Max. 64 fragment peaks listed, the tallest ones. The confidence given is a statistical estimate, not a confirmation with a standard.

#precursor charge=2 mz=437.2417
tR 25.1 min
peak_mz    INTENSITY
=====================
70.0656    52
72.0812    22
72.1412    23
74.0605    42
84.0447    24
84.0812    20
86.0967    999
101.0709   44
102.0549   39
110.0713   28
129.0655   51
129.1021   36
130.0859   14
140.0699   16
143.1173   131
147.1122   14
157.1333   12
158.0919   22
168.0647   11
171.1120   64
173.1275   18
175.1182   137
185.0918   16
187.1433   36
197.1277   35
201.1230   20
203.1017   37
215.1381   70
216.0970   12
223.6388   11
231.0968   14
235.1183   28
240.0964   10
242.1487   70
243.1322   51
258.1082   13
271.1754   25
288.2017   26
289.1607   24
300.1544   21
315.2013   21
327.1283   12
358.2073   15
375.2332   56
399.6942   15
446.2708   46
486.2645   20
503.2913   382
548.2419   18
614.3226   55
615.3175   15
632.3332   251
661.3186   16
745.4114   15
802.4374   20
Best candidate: AGLEGASLR (prob. 0.99)
Modified residues: none | Formula: C36H64N12O13 | Monoisotopic mass: 872.4716 Da | Share of listed intensity explained: 82% | Backbone bonds with an ion: 8 of 8 | Protein match: Pentapeptide repeat protein (NITMOv2_3836, A0A0K2GGY8) | Protein positions: 90-98 | Taxon: Nitrospira moscoviensis | Measured neutral mass: 872.469 Da
Peak labels:
84.0447	imm E-H2O
86.0967	imm L/I
101.0709	a2+
102.0549	imm E
129.0655	b2+
143.1173	GL-CO internal
158.0919	y1-NH3+
171.1120	GL internal
173.1275	SL-CO internal
175.1182	y1+
201.1230	SL internal
215.1381	LE-CO internal
216.0970	GAS internal
223.6388	y4++
240.0964	EGA-H2O internal
242.1487	b3+
243.1322	LE internal
258.1082	EGA internal
271.1754	y2-NH3+
288.2017	y2+
300.1544	GLE internal
358.2073	y3-NH3+
375.2332	y3+
446.2708	y4+
486.2645	y5-NH3+
503.2913	y5+
614.3226	y6-H2O+
632.3332	y6+
745.4114	y7+
802.4374	y8+

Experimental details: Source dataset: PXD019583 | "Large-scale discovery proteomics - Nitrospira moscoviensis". Sample source (organism): Nitrospira moscoviensis. Sample details: run type: fraction series; strain: M-1; genome: NZ_CP011801.1; material: cells; medium: NOB mineral salts medium with nitrite; setting: membrane bioreactor, steady state; extract: soluble protein fraction, high pH reversed-phase fractionated; fraction: high pH fraction 2. The proteins were cleaved with trypsin. Acquired on Q Exactive.